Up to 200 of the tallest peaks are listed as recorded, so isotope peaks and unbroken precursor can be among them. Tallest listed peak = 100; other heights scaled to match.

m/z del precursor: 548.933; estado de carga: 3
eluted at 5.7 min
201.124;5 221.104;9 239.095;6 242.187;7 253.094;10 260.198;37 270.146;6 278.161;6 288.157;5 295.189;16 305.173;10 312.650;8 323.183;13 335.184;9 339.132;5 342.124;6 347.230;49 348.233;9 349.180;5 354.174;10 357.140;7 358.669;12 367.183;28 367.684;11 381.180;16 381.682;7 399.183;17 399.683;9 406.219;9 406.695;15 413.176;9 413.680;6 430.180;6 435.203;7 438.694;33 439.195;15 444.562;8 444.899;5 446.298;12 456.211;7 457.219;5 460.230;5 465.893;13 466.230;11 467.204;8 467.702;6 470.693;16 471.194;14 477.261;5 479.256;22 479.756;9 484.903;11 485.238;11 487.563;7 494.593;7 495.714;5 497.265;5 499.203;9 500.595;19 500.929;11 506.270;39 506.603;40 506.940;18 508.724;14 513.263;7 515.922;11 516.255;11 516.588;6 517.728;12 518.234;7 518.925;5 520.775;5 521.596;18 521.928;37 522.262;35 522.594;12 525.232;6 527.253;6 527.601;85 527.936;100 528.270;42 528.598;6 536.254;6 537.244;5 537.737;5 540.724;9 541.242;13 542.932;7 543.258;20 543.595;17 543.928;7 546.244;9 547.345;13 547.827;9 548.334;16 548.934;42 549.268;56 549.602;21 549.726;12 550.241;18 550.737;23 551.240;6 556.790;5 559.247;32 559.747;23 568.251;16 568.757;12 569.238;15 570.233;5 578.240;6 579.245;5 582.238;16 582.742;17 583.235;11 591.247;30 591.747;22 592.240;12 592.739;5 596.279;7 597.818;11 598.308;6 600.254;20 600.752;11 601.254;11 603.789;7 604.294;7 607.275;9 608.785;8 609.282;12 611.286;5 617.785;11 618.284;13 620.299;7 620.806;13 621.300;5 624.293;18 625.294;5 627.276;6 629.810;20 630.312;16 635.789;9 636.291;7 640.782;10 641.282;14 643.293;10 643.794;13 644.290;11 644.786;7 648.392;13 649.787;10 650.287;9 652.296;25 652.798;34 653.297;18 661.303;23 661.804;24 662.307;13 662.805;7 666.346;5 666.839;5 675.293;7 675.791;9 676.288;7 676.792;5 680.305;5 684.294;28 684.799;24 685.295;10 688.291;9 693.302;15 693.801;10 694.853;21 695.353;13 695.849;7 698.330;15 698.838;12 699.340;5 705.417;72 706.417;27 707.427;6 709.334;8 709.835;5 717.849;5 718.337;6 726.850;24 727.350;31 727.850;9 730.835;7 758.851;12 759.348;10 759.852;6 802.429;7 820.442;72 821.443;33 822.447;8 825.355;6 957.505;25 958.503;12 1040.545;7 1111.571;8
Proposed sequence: KGHM[Oxidation]AM[Oxidation]HDGTTVSLK
Confidence: 99%
Molecular formula: C67H113N21O23S2
Calculated mass: 1643.7760 Da
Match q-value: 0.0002
Taxon: Galleria mellonella
Observed mass: 1643.777 Da
Labelled peaks: 242.187 is y2-H2O | 260.198 is y2 | 270.146 is internal TVS-H2O | 288.157 is internal TVS | 295.189 is a3 | 305.173 is b3-H2O | 323.183 is b3 | 342.124 is internal GHM[Oxidation] | 347.230 is y3 | 348.233 is y3+i | 406.219 is b4-CH4SO | 413.176 is b7^2 | 413.680 is b7^2+i | 446.298 is y4 | 470.693 is b8^2 | 471.194 is b8^2+i | 477.261 is b5-CH4SO | 479.256 is y9^2 | 479.756 is y9^2+i | 499.203 is b9^2 | 527.601 is prec-CH4SO^3 | 527.936 is prec-CH4SO^3+i | 528.270 is prec-CH4SO^3+2i | 540.724 is b10-H2O^2 | 542.932 is prec-H2O^3 | 543.258 is prec-NH3^3 | 543.595 is prec-NH3^3+i | 543.928 is prec-NH3^3+2i | 548.934 is prec^3 | 549.268 is prec^3+i | 549.602 is prec^3+2i | 591.247 is b11-H2O^2 | 591.747 is b11-H2O^2+i | 600.254 is b11^2 | 600.752 is b11^2+i | 601.254 is b11^2+2i | 624.293 is b6-CH4SO | 625.294 is b6-CH4SO+i | 629.810 is y12-CH4SO^2 | 630.312 is y12-CH4SO^2+i | 640.782 is b12-H2O^2 | 641.282 is b12-H2O^2+i | 648.392 is y6 | 649.787 is b12^2 | 650.287 is b12^2+i | 652.798 is y12-H2O^2 | 653.297 is y12-H2O^2+i | 661.804 is y12^2 | 662.307 is y12^2+i | 662.805 is y12^2+2i | 684.294 is b13-H2O^2 | 684.799 is b13-H2O^2+i | 685.295 is b13-H2O^2+2i | 688.291 is b6 | 693.302 is b13^2 | 693.801 is b13^2+i | 705.417 is y7 | 706.417 is y7+i | 707.427 is y7+2i | 726.850 is y14-CH4SO^2 | 727.350 is y14-CH4SO^2+i | 727.850 is y14-CH4SO^2+2i | 758.851 is y14^2 | 759.348 is y14^2+i | 759.852 is y14^2+2i | 802.429 is y8-H2O | 820.442 is y8 | 821.443 is y8+i | 822.447 is y8+2i | 825.355 is b7 | 957.505 is y9 | 958.503 is y9+i | 1040.545 is y10-CH4SO | 1111.571 is y11-CH4SO

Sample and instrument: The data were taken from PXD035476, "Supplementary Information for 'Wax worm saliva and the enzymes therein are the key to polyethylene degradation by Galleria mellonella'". The sample under study is from Galleria mellonella. Experimental condition: material: saliva; time: larva; medium: beeswax. Cleavage enzyme: trypsin. The instrument used was Q Exactive HF.